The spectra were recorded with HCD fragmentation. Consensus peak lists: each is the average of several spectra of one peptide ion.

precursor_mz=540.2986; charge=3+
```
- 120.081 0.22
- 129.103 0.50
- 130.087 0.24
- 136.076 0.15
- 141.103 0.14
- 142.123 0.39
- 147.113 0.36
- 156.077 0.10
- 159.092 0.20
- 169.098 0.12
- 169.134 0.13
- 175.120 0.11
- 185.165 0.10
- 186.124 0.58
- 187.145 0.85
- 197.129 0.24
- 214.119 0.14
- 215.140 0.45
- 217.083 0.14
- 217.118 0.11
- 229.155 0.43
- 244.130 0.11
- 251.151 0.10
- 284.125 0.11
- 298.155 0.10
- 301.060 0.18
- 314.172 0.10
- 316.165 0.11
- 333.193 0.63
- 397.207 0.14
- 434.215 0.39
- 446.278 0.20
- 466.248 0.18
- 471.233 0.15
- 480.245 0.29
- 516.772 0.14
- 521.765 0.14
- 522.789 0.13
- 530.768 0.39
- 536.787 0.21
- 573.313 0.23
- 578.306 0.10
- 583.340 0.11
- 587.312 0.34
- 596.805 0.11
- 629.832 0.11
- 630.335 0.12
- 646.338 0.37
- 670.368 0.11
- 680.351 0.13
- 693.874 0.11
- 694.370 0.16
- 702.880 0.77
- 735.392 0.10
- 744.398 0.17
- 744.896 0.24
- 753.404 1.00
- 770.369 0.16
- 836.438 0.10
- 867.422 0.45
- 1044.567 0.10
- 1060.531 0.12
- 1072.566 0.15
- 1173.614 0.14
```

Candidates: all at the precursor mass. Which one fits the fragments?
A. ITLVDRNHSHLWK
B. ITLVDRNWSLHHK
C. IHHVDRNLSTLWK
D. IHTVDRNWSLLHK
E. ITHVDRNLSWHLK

Candidate A. The number of matched b and y ions is 12 for A, 6 for B, 9 for C, 4 for D and 8 for E.

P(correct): 0.99
Assignments: y1 +K at 147.11, y2 +W at 333.19, y3 +L at 446.28, y4 +H at 583.34, y5 +S at 670.37, y9^2+ at 596.81, y10^2+ +V at 646.34, y11^2+ +L at 702.88, y12^2+ +T at 753.40, b2 +IT at 215.14, b10 at 1173.61, b10^2+ at 587.31, y1-H2O at 129.10, y1-NH3 at 130.09, y2-NH3 at 316.17, y11-H2O^2+ at 693.87, y11-NH3^2+ at 694.37, y12-H2O^2+ at 744.40, y12-NH3^2+ at 744.90, b2-H2O at 197.13, b10-H2O^2+ at 578.31, a2 at 187.15, int. HL at 251.15, immonium W at 159.09